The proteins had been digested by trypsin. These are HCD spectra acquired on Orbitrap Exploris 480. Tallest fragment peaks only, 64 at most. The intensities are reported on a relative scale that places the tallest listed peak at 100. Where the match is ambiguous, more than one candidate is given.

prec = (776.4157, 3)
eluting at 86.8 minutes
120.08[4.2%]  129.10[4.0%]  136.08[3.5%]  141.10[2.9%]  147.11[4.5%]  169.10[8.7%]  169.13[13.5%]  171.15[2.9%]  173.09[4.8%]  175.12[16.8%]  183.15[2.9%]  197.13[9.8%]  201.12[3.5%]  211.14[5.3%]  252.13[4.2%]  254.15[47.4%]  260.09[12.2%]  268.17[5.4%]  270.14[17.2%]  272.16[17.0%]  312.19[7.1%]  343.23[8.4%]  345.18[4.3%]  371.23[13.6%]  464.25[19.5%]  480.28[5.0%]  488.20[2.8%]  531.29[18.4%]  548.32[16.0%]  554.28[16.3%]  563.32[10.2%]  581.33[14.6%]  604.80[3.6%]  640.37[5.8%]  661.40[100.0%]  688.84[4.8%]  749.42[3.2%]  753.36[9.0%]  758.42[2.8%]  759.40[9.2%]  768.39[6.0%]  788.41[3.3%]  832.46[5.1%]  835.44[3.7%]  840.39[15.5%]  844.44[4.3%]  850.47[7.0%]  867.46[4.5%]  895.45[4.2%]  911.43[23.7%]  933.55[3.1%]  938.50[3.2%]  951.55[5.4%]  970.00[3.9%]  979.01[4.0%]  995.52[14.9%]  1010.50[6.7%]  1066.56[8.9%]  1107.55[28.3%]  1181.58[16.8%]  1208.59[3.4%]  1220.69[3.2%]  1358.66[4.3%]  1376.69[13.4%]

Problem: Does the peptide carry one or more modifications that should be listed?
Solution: No, there is none to report.

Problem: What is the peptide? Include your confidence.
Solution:
1) ATVVPATPLTPATPVASGTMPGYK (0.99)

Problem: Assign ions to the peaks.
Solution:
| m/z | ion |
|---|---|
| 147.11 | y1 +K |
| 464.25 | y4 +PGY |
| 753.36 | y7 +GTM |
| 840.39 | y8 +S |
| 911.43 | y9 +A |
| 1010.50 | y10 +V |
| 1107.55 | y11 +P |
| 554.28 | y11++ |
| 1208.59 | y12 +T |
| 604.80 | y12++ |
| 1376.69 | y14 +PA |
| 688.84 | y14++ |
| 844.44 | y17++ +PLT |
| 979.01 | y20++ +PAT |
| 173.09 | b2 +AT |
| 272.16 | b3 +V |
| 371.23 | b4 +V |
| 640.37 | b7 +PAT |
| 951.55 | b10 +PLT |
| 1220.69 | b13 +PAT |
| 129.10 | y1-H2O |
| 1358.66 | y14-H2O |
| 970.00 | y20-H2O++ |
| 254.15 | b3-H2O |
| 933.55 | b10-H2O |
| 343.23 | a4 |
| 141.10 | internal-PA-CO |
| 169.10 | internal-PA |
| 169.13 | internal-VP-CO |
| 183.15 | internal-PL-CO |
| 197.13 | internal-VP |
| 201.12 | internal-TV |
| 211.14 | internal-PL |
| 252.13 | internal-PAT-H2O |
| 268.17 | internal-VPA |
| 270.14 | internal-PAT |
| 312.19 | internal-TPL |
| 480.28 | internal-PATPL |
| 581.33 | internal-PATPLT |
| 136.08 | immonium Y |
Another precursor seems to contribute: SGDIDAGAVTFIMEK [z=2] - b3 260.09, b5 488.20, y6 768.39, y7 867.46, y8 938.50, y9 995.52, y10 1066.56, y11 1181.58